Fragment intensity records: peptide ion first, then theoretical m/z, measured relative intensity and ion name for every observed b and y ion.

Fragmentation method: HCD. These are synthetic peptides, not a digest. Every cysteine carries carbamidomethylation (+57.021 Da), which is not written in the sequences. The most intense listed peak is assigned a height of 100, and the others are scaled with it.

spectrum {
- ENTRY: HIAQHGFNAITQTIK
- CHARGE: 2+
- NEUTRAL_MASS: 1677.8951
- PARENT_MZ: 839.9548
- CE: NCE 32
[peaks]
147.113|31 "y1"
251.150|100 "b2"
260.197|22 "y2"
322.187|20 "b3"
361.245|30 "y3"
450.246|35 "b4"
453.222|10 "b8 2+"
488.741|54 "b9 2+"
545.283|30 "b10 2+"
587.305|42 "b5"
590.351|37 "y5"
595.807|21 "b11 2+"
615.336|28 "y11 2+"
644.326|8 "b6"
659.836|17 "b12 2+"
679.365|5 "y12 2+"
703.435|7 "y6"
710.360|24 "b13 2+"
714.883|34 "y13 2+"
766.902|5 "b14 2+"
771.425|17 "y14 2+"
774.472|4 "y7"
791.395|12 "b7"
888.515|14 "y8"
905.438|10 "b8"
976.475|18 "b9"
1035.583|14 "y9"
1089.559|39 "b10"
1092.605|49 "y10"
1190.607|7 "b11"
1229.664|46 "y11"
1318.665|10 "b12"
1357.722|11 "y12"
1419.713|4 "b13"
1428.759|54 "y13"
}

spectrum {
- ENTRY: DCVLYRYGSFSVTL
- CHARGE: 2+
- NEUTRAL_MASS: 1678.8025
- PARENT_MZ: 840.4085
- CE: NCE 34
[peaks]
132.102|16 "y1"
233.150|100 "y2"
276.065|79 "b2"
332.218|3 "y3"
375.133|51 "b3"
488.217|13 "b4"
557.753|2 "b9 2+"
566.318|1 "y5"
651.281|2 "b5"
674.803|2 "b11 2+"
807.382|21 "b6"
970.445|7 "b7"
1027.467|9 "b8"
1029.536|7 "y9"
1114.499|16 "b9"
1192.600|16 "y10"
1261.567|12 "b10"
1305.684|15 "y11"
1348.599|19 "b11"
1404.752|4 "y12"
1447.667|6 "b12"
}

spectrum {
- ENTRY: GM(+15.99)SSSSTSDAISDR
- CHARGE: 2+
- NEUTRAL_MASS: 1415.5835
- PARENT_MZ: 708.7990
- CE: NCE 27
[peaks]
175.119|22 "y1"
205.064|67 "b2"
292.096|22 "b3"
377.178|68 "y3"
561.299|32 "y5"
676.326|26 "y6"
763.358|58 "y7"
864.406|71 "y8"
951.438|58 "y9"
1038.470|82 "y10"
1125.502|42 "y11"
1212.534|100 "y12"
}

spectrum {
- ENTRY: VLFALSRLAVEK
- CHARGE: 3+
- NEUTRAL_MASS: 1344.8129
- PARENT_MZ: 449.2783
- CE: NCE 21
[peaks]
147.113|1 "y1"
213.160|11 "b2"
276.155|1 "y2"
360.228|1 "b3"
375.224|1 "y3"
394.245|1 "b7 2+"
401.743|1 "y7 2+"
431.265|1 "b4"
446.261|1 "y4"
458.285|3 "y8 2+"
493.803|9 "y9 2+"
544.349|1 "b5"
559.345|2 "y5"
567.338|100 "y10 2+"
623.880|19 "y11 2+"
802.478|1 "y7"
915.562|1 "y8"
971.604|1 "b9"
986.599|1 "y9"
}

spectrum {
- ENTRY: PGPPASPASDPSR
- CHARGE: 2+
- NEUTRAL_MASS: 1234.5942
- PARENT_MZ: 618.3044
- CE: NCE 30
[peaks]
155.081|14 "b2"
175.119|3 "y1"
252.134|5 "b3"
349.187|2 "b4"
359.204|32 "y3"
420.224|4 "b5"
492.741|4 "y10 2+"
507.256|5 "b6"
541.267|100 "y11 2+"
561.263|2 "y5"
569.778|10 "y12 2+"
729.353|19 "y7"
816.385|8 "y8"
877.405|7 "b10"
887.422|6 "y9"
984.474|28 "y10"
1138.549|4 "y12"
}

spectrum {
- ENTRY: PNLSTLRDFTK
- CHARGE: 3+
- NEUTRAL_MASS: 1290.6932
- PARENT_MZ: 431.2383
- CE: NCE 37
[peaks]
147.113|79 "y1"
212.103|100 "b2"
248.160|33 "y2"
325.187|11 "b3"
333.682|3 "y5 2+"
390.224|6 "y6 2+"
395.229|20 "y3"
412.219|4 "b4"
440.748|14 "y7 2+"
449.243|7 "b8 2+"
484.264|21 "y8 2+"
510.256|10 "y4"
513.267|3 "b5"
540.806|8 "y9 2+"
573.301|30 "b10 2+"
597.828|2 "y10 2+"
626.351|1 "b6"
666.357|11 "y5"
779.441|17 "y6"
880.489|34 "y7"
897.479|4 "b8"
967.521|86 "y8"
1044.547|1 "b9"
1080.605|5 "y9"
}

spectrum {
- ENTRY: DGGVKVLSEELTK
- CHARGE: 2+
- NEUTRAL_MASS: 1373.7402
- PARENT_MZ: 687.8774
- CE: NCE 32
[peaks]
147.113|74 "y1"
230.077|79 "b3"
248.160|76 "y2"
329.146|57 "b4"
361.245|36 "y3"
457.241|21 "b5"
490.287|19 "y4"
523.808|60 "y9 2+"
556.309|50 "b6"
614.825|11 "b12 2+"
630.364|64 "y12 2+"
669.393|30 "b7"
706.362|37 "y6"
819.446|89 "y7"
885.468|13 "b9"
918.514|100 "y8"
1014.510|44 "b10"
1046.609|60 "y9"
1127.594|20 "b11"
}

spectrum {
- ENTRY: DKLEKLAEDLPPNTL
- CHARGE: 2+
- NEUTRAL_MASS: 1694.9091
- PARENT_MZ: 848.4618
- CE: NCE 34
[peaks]
132.102|2 "y1"
233.150|7 "y2"
244.129|8 "b2"
347.193|1 "y3"
357.213|5 "b3"
444.245|21 "y4"
464.261|1 "b8 2+"
486.256|8 "b4"
521.774|2 "b9 2+"
541.298|100 "y5"
578.316|1 "b10 2+"
614.351|6 "b5"
626.843|2 "b11 2+"
675.369|1 "b12 2+"
727.435|6 "b6"
798.472|4 "b7"
927.515|5 "b8"
1042.542|9 "b9"
1155.626|19 "b10"
1252.678|2 "b11"
}

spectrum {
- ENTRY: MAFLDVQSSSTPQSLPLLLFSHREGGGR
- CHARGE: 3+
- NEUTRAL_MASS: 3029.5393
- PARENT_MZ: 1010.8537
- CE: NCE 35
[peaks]
175.119|11 "y1"
203.085|59 "b2"
316.167|3 "y6 2+"
346.183|21 "y4"
350.153|85 "b3"
384.697|2 "y7 2+"
428.213|5 "y8 2+"
463.237|9 "b4"
475.226|11 "y5"
501.747|11 "y9 2+"
558.289|11 "y10 2+"
578.264|27 "b5"
614.831|5 "y11 2+"
631.327|4 "y6"
677.333|9 "b6"
719.899|40 "y13 2+"
768.386|2 "y7"
776.441|9 "y14 2+"
805.391|5 "b7"
819.957|10 "y15 2+"
855.418|4 "y8"
883.987|3 "y16 2+"
932.513|98 "y17 2+"
979.455|2 "b9"
983.037|25 "y18 2+"
1002.486|5 "y9"
1026.553|39 "y19 2+"
1070.069|55 "y20 2+"
1113.585|100 "y21 2+"
1115.570|5 "y10"
1177.614|82 "y22 2+"
1227.148|43 "y23 2+"
1228.655|9 "y11"
1284.662|49 "y24 2+"
1341.204|11 "y25 2+"
1414.738|5 "y26 2+"
1438.791|7 "y13"
}

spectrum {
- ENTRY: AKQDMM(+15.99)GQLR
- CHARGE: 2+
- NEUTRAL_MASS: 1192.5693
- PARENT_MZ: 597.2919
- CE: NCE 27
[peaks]
175.119|38 "y1"
200.139|42 "b2"
328.198|23 "b3"
443.225|15 "b4"
473.283|34 "y4"
497.726|38 "y8 2+"
510.236|26 "b9 2+"
561.773|47 "y9 2+"
751.359|19 "y6"
866.386|47 "y7"
994.444|100 "y8"
1019.465|17 "b9"
}